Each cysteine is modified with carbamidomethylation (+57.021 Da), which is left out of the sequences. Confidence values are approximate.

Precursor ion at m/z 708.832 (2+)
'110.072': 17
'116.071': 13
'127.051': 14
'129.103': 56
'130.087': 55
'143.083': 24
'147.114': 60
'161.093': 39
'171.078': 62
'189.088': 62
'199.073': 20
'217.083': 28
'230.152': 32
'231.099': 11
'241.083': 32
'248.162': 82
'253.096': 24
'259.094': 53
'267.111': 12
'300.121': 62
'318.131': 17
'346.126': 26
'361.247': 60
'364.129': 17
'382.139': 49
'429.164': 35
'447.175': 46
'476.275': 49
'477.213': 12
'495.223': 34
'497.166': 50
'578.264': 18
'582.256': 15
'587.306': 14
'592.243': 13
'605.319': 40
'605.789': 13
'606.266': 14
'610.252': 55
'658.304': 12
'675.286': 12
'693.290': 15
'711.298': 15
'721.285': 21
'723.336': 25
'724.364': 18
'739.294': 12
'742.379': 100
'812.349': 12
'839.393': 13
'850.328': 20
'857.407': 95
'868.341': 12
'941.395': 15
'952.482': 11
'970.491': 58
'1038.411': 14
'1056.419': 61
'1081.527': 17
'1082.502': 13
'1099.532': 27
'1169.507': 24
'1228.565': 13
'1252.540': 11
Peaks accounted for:
y6 742.379
y7 857.407
y2 248.162
b3-H2O 300.121
b2-H2O 171.078
b2 189.088
b9 1056.419
y1 147.114
y3 361.247
y8 970.491
y1-H2O 129.103
y1-NH3 130.087
EE internal 259.094
DHED internal 497.166
DHE internal 382.139
y4 476.275
b4 447.175
y5 605.319
a2 161.093
b4-H2O 429.164
EIDH internal 495.223
EE-H2O internal 241.083
y2-H2O 230.152
SE internal 217.083
y9 1099.532
SEE internal 346.126
b10 1169.507
DH internal 253.096
SE-H2O internal 199.073
y6-H2O 724.364
b3 318.131
y9-H2O 1081.527
DHE-H2O internal 364.129
imm. H 110.072
b8 941.395
b9-H2O 1038.411
y5-H2O 587.306
y10-H2O(2+) 605.789
y9-NH3 1082.502
y7-H2O 839.393
b6 675.286
y11(2+) 658.304
b7 812.349
HE internal 267.111
b11-H2O 1252.540
y8-H2O 952.482
EE-CO internal 231.099
Best candidate: TSEEIDHEDITK
How sure: 99%
Competing matches: none
Monoisotopic mass: 1415.6416 Da; Share of listed intensity explained: 84%; Bonds covered: 11 of 11; Source protein: Interleukin-12 subunit alpha (IL12A, P29459); Protein positions: 65-76; Stretches of unproven order: none

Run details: The analysed material came from Homo sapiens. Frag. method: HCD.